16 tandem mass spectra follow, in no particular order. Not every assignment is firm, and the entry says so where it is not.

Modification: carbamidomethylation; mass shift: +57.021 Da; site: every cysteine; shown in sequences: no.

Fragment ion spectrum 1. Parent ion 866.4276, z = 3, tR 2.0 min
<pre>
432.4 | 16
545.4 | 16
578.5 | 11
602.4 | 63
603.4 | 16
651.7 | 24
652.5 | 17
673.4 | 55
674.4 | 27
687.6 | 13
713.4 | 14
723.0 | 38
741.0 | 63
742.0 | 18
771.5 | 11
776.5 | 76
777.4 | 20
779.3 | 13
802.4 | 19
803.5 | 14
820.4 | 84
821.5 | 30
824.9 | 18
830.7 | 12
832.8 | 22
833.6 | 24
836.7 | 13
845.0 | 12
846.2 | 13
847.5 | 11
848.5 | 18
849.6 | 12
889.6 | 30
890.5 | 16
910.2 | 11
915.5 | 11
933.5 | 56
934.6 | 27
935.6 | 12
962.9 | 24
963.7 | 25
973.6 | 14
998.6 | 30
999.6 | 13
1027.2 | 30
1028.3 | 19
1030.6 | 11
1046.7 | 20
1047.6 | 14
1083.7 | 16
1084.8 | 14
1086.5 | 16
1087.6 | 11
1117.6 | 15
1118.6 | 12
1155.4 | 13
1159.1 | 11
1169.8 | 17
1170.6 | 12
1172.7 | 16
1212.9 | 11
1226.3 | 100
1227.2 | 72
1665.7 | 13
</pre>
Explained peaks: none
Proposed sequence: no confident match
Precursor neutral mass: 2596.261 Da

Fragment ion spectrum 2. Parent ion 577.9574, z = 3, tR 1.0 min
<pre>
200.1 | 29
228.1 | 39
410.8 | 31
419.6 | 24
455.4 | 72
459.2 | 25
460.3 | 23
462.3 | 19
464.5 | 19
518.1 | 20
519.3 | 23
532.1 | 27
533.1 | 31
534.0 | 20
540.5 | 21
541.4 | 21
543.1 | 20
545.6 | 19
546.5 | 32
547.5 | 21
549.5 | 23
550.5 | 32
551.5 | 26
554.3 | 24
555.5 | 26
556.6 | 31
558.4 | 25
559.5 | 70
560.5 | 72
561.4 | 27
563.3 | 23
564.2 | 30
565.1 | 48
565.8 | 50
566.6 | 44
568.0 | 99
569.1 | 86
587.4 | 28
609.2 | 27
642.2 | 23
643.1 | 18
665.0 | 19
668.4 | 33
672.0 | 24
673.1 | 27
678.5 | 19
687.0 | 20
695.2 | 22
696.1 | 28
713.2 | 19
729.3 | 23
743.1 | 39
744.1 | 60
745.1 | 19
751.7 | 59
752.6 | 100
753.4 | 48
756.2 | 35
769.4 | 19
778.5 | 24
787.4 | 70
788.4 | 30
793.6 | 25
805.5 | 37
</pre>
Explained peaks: 459.2 (y4), 587.4 (y5), 805.5 (y6), 533.1 (y9^2), 696.1 (y12^2), 228.1 (b2), 540.5 (b5), 668.4 (b6), 769.4 (b7), 464.5 (b9^2), 673.1 (b12^2), 729.3 (b13^2), 793.6 (b14^2), 787.4 (y6-18), 455.4 (b9-18^2), 788.4 (y6-18 iso1)
Proposed sequence: NINPTQTSAW[Dioxidation]QALQK
Assignment confidence: strong
Theoretical neutral mass: 1730.8588 Da | Precursor neutral mass: 1730.850 Da | Order taken from the database: N1-I2, P4-T5, S8-A9

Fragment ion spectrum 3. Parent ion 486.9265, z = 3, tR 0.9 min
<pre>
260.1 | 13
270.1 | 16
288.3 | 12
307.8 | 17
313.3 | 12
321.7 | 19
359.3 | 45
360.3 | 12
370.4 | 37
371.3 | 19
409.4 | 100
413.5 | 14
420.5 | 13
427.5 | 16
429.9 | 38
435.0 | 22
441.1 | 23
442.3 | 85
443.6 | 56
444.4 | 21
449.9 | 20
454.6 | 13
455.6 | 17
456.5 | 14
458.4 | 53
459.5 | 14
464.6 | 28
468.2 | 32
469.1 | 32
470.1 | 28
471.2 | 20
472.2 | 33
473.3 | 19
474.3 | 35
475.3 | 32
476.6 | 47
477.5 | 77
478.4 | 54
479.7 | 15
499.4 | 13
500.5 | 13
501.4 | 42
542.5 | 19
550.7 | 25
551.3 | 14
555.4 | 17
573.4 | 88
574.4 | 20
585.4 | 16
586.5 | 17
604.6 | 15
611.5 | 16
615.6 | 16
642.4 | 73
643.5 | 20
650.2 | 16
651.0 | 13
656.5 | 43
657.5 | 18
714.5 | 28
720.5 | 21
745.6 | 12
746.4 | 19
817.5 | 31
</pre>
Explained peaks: 288.3 (y2), 359.3 (y3), 458.4 (y4), 573.4 (y5), 720.5 (y6), 817.5 (y7), 409.4 (y7^2), 499.4 (b4), 642.4 (b5), 321.7 (b5^2), 370.4 (b6^2), 443.6 (b7^2), 501.4 (b8^2), 586.5 (b10^2), 555.4 (y5-18), 360.3 (y3 iso1), 459.5 (y4 iso1), 574.4 (y5 iso1), 643.5 (b5 iso1)
Proposed sequence: VRENE[Methyl]PFDVALR
Assignment confidence: weak
Lower-ranked matches: VRE[Methyl]NEPFDVALR (very weak)
The site of the modification is ambiguous.
Precursor neutral mass: 1457.758 Da

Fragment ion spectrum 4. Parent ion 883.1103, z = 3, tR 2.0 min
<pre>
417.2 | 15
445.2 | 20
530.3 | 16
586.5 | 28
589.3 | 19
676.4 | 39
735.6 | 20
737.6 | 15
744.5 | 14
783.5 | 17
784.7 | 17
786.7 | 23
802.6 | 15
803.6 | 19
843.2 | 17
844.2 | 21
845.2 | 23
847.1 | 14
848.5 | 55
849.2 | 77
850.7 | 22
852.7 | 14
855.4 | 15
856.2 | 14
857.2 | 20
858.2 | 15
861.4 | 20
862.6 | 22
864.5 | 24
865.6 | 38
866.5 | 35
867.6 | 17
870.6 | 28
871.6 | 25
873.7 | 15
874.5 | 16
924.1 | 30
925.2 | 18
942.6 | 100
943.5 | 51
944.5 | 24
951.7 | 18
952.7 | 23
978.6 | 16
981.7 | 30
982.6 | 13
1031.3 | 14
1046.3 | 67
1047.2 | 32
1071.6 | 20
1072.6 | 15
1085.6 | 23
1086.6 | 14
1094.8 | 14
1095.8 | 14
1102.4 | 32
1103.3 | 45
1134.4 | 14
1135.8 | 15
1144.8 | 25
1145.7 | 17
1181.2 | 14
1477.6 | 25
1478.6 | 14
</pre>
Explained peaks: 744.5 (y8), 530.3 (y11^2), 864.5 (y17^2), 1031.3 (y20^2), 844.2 (b16^2), 1144.8 (b23^2), 1135.8 (b23-18^2)
Proposed sequence: RAEGDGEGFIVIDDLVDTGGTAVAIR selected as M+1
Assignment confidence: very weak
Lower-ranked matches: R[Deamidated]AEGDGEGFIVIDDLVDTGGTAVAIR (very weak)
A deamidated peptide is hard to tell from a heavier isotope of the unmodified one.
Precursor neutral mass: 2646.309 Da (M+1 peak)

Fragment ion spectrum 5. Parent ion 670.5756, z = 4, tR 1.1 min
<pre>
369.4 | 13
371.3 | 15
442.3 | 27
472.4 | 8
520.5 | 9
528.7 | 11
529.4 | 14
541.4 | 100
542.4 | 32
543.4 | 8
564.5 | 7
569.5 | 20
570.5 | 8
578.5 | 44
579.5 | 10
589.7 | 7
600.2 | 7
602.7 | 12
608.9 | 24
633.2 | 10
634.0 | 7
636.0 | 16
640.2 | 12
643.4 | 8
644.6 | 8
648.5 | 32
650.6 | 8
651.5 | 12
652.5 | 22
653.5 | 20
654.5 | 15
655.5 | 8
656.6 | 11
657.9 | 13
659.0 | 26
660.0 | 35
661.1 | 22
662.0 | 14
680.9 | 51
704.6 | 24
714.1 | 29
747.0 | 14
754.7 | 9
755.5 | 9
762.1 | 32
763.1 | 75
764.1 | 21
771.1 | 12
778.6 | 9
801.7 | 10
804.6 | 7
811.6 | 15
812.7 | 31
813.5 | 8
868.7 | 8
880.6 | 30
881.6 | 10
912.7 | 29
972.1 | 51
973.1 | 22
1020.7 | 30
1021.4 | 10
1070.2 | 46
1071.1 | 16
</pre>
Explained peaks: 763.1 (y13^2), 812.7 (y14^2), 472.4 (b9^2), 528.7 (b10^2), 578.5 (b11^2), 660.0 (b12^2)
Proposed sequence: ARNEQDGGDLVYFQGHISP[Oxidation]GIYAR
Assignment confidence: very weak
Precursor neutral mass: 2678.273 Da

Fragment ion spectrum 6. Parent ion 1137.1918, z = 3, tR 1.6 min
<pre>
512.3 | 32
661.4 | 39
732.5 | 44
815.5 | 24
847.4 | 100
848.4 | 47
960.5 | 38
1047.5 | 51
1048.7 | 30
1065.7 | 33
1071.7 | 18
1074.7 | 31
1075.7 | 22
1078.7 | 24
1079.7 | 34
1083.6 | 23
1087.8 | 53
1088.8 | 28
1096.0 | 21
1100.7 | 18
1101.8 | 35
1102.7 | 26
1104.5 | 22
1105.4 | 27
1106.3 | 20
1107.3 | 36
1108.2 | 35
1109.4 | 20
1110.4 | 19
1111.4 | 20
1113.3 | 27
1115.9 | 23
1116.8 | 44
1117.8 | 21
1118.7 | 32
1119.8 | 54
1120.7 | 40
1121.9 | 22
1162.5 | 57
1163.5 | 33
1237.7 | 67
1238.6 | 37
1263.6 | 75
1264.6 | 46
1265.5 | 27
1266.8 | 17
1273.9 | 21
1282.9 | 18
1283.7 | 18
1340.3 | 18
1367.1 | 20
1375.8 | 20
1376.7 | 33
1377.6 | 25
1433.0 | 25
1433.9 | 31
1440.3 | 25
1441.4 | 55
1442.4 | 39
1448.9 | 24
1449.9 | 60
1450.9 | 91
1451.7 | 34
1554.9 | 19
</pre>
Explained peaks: 661.4 (y5), 732.5 (y6), 847.4 (y7), 960.5 (y8), 1047.5 (y9), 1162.5 (y10), 1263.6 (y11), 1376.7 (y12), 1087.8 (y18^2), 1433.0 (b26^2), 1078.7 (y18-18^2), 848.4 (y7 iso1), 1048.7 (y9 iso1), 1163.5 (y10 iso1), 1264.6 (y11 iso1), 1377.6 (y12 iso1)
Proposed sequence: ILNAVPAGHDFTPLM[Dioxidation]TCYLTDSLDADELER
Assignment confidence: very weak
Precursor neutral mass: 3408.554 Da

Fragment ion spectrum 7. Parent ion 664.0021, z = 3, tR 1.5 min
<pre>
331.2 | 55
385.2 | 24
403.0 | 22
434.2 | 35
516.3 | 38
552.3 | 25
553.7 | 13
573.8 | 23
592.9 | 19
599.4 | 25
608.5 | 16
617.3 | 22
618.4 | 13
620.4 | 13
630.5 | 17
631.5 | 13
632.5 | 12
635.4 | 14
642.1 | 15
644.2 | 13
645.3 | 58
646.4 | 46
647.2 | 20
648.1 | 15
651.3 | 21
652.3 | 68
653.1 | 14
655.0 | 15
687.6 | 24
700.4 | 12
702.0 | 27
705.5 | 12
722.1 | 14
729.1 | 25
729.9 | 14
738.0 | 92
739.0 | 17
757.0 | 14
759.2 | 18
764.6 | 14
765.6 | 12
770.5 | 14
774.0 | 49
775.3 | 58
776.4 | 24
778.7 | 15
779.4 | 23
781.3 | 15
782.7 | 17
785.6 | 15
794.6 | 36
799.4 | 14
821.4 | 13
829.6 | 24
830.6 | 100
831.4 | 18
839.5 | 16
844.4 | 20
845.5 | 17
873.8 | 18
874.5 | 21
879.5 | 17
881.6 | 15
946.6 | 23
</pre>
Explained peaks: 434.2 (y4), 331.2 (y6^2), 775.3 (y7), 874.5 (y8), 573.8 (y11^2), 630.5 (y12^2), 687.6 (y13^2), 738.0 (y14^2), 794.6 (y15^2), 873.8 (y17^2), 516.3 (b5), 617.3 (b6), 844.4 (b8), 608.5 (b12^2), 829.6 (b16^2), 385.2 (b4-18), 776.4 (y7 iso1)
Proposed sequence: FN[Ammonia-loss]SAITNLGNTVNNLTSAR
Assignment confidence: moderate
Precursor neutral mass: 1988.984 Da

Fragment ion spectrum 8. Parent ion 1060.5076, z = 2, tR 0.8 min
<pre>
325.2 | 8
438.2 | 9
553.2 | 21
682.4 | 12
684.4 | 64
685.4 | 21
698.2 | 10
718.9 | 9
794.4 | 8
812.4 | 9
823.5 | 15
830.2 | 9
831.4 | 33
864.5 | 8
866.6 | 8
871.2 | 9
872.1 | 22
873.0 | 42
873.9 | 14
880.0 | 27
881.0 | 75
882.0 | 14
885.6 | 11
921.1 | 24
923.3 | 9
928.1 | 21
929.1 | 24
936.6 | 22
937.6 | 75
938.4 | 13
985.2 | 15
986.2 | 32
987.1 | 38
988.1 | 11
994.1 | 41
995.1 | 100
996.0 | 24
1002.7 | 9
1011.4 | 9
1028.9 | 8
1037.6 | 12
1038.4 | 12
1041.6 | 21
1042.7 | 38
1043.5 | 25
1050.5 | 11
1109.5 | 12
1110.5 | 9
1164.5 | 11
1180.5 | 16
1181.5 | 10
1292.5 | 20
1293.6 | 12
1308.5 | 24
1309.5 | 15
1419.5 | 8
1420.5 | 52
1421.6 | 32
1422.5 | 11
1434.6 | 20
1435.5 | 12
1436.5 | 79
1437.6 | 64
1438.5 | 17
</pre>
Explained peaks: 684.4 (y6), 812.4 (y7), 1011.4 (y9), 1038.4 (b9), 1109.5 (b10), 1180.5 (b11), 1308.5 (b12), 1436.5 (b13), 831.4 (b15^2), 881.0 (b16^2), 937.6 (b17^2), 995.1 (b18^2), 794.4 (y7-18), 1419.5 (b13-17), 685.4 (y6 iso1), 1110.5 (b10 iso1), 1181.5 (b11 iso1), 1309.5 (b12 iso1), 1437.6 (b13 iso1)
Proposed sequence: VYAGNEHNH[Oxidation]AAQQPQVLDI
Assignment confidence: weak
Lower-ranked matches: VYAGNEH[Oxidation]NHAAQQPQVLDI (very weak)
The site of the modification is ambiguous.
Precursor neutral mass: 2119.001 Da

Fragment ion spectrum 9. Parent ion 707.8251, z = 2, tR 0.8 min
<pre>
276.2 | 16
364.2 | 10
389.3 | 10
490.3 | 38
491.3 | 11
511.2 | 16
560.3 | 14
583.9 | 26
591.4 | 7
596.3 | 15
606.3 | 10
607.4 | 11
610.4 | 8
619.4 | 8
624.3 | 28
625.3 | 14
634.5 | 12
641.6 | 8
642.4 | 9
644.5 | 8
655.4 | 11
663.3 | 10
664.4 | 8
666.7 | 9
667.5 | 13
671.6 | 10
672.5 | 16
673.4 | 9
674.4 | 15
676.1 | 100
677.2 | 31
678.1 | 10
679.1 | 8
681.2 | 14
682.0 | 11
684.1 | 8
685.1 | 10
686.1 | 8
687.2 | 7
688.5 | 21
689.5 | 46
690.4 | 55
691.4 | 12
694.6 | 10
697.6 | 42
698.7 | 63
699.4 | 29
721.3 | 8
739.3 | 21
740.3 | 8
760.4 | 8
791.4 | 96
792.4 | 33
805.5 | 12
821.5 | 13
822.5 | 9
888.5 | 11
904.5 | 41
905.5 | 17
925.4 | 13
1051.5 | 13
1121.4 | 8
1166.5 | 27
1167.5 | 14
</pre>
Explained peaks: 276.2 (y2), 389.3 (y3), 490.3 (y4), 619.4 (y5), 791.4 (y7), 904.5 (y8), 1051.5 (y9), 1166.5 (y10), 583.9 (y10^2), 634.5 (y11^2), 364.2 (b3), 511.2 (b4), 624.3 (b5), 739.3 (b6), 925.4 (b8), 606.3 (b5-18), 721.3 (b6-18), 1121.4 (b10-18), 596.3 (a5), 698.7 (p-18^2), 491.3 (y4 iso1), 625.3 (b5 iso1), 740.3 (b6 iso1), 792.4 (y7 iso1), 905.5 (y8 iso1), 1167.5 (y10 iso1)
Proposed sequence: FTDM[Oxidation]IDGQ[Deamidated]TITR
Assignment confidence: very strong
Theoretical neutral mass: 1413.6446 Da | Precursor neutral mass: 1413.636 Da | Order taken from the database: T11-R12

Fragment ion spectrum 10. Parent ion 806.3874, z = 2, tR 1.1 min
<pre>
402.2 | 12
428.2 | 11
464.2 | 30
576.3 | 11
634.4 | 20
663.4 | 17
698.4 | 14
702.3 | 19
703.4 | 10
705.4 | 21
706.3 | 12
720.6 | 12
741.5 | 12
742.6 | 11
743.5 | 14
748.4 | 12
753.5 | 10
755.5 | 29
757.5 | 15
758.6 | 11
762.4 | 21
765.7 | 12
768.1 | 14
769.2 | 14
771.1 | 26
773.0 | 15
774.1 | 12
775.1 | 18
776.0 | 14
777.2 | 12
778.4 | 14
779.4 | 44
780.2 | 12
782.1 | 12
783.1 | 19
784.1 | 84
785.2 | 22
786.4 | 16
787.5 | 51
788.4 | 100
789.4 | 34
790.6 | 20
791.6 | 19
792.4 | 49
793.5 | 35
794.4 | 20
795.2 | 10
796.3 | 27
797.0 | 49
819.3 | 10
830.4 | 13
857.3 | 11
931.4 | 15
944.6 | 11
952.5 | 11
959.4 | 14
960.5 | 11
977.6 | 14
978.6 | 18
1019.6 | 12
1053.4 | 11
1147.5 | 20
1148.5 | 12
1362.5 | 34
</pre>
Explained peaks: 464.2 (y4), 634.4 (y6), 705.4 (y7), 792.4 (y8), 1019.6 (y10), 1147.5 (y11), 720.6 (y13^2), 978.6 (b9), 797.0 (p-18^2), 706.3 (y7 iso1)
Proposed sequence: GN[Deamidated]YEQNLSAGIAAFR
Assignment confidence: moderate
Lower-ranked matches: GNYEQ[Deamidated]NLSAGIAAFR (very weak)
The site of the modification is ambiguous.
Precursor neutral mass: 1610.760 Da

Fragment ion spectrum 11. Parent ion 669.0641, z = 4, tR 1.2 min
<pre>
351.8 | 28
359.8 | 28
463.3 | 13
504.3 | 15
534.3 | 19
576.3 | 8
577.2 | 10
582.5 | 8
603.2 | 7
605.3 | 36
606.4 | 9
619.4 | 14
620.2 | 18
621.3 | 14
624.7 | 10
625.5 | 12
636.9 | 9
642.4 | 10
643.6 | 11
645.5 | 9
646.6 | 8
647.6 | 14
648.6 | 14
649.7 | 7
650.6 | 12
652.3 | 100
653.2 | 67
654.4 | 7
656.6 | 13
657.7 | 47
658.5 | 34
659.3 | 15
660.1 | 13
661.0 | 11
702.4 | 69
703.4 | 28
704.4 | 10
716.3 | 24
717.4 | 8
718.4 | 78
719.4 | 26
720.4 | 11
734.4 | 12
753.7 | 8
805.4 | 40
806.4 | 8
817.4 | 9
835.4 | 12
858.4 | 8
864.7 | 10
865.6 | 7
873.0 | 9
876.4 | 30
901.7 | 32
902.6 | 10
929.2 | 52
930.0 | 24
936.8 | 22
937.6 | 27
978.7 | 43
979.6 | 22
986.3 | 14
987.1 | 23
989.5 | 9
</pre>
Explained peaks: 605.3 (y5), 718.4 (y6), 817.4 (y7), 645.5 (y11^2), 805.4 (b6), 929.2 (b15^2), 978.7 (b16^2), 606.4 (y5 iso1), 719.4 (y6 iso1), 806.4 (b6 iso1)
Proposed sequence: H[Oxidation]YEIVFMVHPDQSEQVP[Oxidation]GMIER
Assignment confidence: very weak
Lower-ranked matches: HYEIVFM[Oxidation]VHPDQSEQVP[Oxidation]GMIER (very weak); H[Oxidation]YEIVFMVHPDQSEQVPGM[Oxidation]IER (very weak); HYEIVFM[Oxidation]VHPDQSEQVPGM[Oxidation]IER (very weak)
The site of the modification is ambiguous.
Precursor neutral mass: 2672.227 Da

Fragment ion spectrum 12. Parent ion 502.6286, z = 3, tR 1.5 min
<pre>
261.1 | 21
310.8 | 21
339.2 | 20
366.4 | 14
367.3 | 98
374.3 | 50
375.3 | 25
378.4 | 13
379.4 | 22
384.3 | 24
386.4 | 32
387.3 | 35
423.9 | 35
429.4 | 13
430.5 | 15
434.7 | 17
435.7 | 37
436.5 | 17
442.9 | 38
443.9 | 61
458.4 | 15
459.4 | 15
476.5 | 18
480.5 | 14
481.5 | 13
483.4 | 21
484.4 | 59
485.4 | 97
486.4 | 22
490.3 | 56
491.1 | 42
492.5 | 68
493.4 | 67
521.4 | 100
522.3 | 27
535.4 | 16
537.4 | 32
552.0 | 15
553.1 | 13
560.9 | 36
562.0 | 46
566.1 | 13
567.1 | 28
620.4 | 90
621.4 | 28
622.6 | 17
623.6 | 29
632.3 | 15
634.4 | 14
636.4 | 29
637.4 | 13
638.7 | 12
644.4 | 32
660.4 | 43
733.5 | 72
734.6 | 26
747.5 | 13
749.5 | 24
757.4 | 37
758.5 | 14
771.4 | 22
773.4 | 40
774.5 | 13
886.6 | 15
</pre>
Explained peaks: 261.1 (y2), 374.3 (y3), 521.4 (y4), 620.4 (y5), 310.8 (y5^2), 733.5 (y6), 367.3 (y6^2), 423.9 (y7^2), 562.0 (y9^2), 384.3 (b4), 660.4 (b6), 773.4 (b7), 387.3 (b7^2), 886.6 (b8), 443.9 (b8^2), 567.1 (b10^2), 623.6 (b11^2), 378.4 (b7-18^2), 484.4 (b9-18^2), 522.3 (y4 iso1), 621.4 (y5 iso1), 734.6 (y6 iso1), 774.5 (b7 iso1)
Proposed sequence: QVGVP[Oxidation]YIIVFLNK
Assignment confidence: moderate
Precursor neutral mass: 1504.864 Da

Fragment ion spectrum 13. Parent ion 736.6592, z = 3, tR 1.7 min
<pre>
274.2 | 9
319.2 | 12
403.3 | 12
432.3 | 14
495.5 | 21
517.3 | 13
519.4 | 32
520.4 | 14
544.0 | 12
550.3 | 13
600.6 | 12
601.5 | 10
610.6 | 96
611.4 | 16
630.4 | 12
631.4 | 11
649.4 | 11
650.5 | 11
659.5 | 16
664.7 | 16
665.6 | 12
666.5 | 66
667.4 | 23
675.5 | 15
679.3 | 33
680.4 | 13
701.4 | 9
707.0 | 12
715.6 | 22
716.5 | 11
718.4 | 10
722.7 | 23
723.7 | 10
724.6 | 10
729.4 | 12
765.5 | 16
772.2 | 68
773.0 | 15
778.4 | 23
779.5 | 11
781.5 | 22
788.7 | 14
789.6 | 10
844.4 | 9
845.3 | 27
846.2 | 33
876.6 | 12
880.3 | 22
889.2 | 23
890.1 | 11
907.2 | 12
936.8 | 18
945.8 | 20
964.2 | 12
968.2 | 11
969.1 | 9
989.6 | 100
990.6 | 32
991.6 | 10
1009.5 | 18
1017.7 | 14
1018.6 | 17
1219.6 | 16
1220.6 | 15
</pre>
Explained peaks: none
Proposed sequence: not identified
Precursor neutral mass: 2206.956 Da

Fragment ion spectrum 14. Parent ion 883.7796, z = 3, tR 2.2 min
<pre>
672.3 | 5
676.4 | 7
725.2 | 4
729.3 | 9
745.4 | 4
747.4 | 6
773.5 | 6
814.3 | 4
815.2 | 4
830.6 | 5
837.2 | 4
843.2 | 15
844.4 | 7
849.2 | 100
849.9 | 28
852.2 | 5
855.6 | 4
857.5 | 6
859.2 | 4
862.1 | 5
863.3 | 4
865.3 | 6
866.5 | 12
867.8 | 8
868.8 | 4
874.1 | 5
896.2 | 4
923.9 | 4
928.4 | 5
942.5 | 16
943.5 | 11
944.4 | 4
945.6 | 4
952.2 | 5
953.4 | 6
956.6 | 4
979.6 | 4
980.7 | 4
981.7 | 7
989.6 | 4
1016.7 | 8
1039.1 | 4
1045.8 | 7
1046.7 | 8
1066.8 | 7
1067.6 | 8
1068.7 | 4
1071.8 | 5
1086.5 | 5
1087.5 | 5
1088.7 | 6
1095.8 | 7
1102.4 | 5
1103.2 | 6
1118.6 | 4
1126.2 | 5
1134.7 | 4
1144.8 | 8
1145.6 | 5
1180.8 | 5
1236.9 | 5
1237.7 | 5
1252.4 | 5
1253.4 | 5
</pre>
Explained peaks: 843.2 (b18-18^2), 1016.7 (y9 or y20-18^2)
Proposed sequence: LNVLGTLTSTSSGEISAAANYGMYVK selected as M+2
Assignment confidence: weak
Lower-ranked matches: SNAATSAAAAKASEDAAGVNKTATELAR selected as M+2 (very weak)
More than one peptide fits the precursor and some of the fragments.
Precursor neutral mass: 2648.317 Da (M+2 peak)

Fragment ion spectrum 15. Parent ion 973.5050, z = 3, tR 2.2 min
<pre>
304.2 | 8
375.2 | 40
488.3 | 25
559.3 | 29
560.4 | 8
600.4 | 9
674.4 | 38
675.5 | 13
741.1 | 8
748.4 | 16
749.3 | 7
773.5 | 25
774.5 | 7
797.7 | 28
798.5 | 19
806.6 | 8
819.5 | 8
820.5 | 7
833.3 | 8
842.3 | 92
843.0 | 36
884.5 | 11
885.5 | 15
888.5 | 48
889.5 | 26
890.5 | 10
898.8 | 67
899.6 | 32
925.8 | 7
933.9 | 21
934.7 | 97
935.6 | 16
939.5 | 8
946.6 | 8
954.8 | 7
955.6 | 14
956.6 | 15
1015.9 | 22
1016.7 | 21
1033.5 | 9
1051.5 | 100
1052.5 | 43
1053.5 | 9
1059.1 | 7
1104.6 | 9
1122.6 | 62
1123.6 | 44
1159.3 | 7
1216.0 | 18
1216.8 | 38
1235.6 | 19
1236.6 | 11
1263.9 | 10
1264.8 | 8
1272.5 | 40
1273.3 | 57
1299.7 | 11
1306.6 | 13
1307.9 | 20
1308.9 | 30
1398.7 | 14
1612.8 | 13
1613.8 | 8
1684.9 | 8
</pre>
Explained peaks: 304.2 (y2), 375.2 (y3), 488.3 (y4), 559.3 (y5), 674.4 (y6), 773.5 (y7), 888.5 (y8), 1051.5 (y9), 1122.6 (y10), 1235.6 (y11), 1306.6 (y12), 1216.8 (y23^2), 600.4 (b6), 885.5 (b9), 1299.7 (b13), 1398.7 (b14), 1612.8 (b16), 842.3 (b17^2), 898.8 (b18^2), 934.7 (b19^2), 1272.5 (b25^2), 1033.5 (y9-18), 1104.6 (y10-18), 833.3 (b17-18^2), 925.8 (b19-18^2), 1263.9 (b25-18^2), 560.4 (y5 iso1), 675.5 (y6 iso1), 774.5 (y7 iso1), 889.5 (y8 iso1), 1052.5 (y9 iso1), 1123.6 (y10 iso1), 1236.6 (y11 iso1), 1613.8 (b16 iso1)
Proposed sequence: QATSVIN[Deamidated]GIEADVVTLALAYDVDAIAER
Assignment confidence: strong
Theoretical neutral mass: 2917.4920 Da | Precursor neutral mass: 2917.493 Da | Order taken from the database: Q1-V5, N7-I9, E10-V13, T15-L16, E27-R28

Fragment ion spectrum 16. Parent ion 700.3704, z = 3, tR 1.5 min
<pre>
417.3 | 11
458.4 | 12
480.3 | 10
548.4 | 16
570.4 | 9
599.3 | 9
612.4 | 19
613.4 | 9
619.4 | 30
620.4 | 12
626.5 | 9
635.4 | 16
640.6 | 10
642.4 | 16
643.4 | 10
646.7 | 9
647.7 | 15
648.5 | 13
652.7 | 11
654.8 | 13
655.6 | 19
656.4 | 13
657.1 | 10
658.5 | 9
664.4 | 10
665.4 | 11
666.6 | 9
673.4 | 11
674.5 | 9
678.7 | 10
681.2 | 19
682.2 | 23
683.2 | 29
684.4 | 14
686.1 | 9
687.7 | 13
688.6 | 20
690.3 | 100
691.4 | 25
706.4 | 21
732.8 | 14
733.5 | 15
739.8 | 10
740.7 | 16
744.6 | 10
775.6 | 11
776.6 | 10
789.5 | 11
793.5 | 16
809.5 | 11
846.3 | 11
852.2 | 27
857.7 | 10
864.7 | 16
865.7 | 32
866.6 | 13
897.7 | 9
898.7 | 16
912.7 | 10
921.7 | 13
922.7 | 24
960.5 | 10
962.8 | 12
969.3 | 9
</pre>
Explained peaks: 417.3 (y3), 548.4 (y4), 619.4 (y5), 690.3 (y6), 789.5 (y7), 960.5 (y9), 744.6 (y13^2), 865.7 (y15^2), 922.7 (y16^2), 612.4 (b6), 570.4 (b10^2), 898.7 (b17^2), 613.4 (b6 iso1), 620.4 (y5 iso1)
Proposed sequence: AALISRPW[Oxidation]DLGNVAAMLER
Assignment confidence: weak
Lower-ranked matches: AALISRP[Oxidation]WDLGNVAAMLER (very weak)
The site of the modification is ambiguous.
Precursor neutral mass: 2098.089 Da

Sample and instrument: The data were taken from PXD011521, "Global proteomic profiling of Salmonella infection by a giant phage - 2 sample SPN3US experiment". Enzyme: trypsin. Instrument | LTQ Orbitrap Velos. Fragment tolerance: 0.5 m/z.